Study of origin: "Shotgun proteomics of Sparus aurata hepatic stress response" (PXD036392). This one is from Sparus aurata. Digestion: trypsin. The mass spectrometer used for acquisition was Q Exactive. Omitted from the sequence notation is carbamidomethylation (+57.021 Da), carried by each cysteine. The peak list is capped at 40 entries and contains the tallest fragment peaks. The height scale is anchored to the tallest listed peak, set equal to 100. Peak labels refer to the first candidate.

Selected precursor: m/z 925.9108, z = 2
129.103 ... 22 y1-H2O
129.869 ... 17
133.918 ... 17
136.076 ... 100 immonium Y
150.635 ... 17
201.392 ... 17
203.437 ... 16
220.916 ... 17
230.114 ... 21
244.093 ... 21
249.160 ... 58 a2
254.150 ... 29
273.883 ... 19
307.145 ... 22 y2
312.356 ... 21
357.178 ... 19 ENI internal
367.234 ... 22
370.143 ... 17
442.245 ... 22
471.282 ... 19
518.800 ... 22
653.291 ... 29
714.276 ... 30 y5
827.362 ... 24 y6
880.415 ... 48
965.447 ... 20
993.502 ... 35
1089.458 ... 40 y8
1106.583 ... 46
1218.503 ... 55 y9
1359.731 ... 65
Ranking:
1) LYENIEFDLDEYCK, 90%
Mods: only the fixed ones; Elemental formula: C83H119N17O29S; Monoisotopic mass: 1849.8080 Da; Matched intensity: 40%; Backbone bonds with an ion: 5 of 13; Source protein: Cytosolic non-specific dipeptidase (CNDP2, A0A671W6L7); Taxon: Sparus aurata; Precursor neutral mass: 1849.807 Da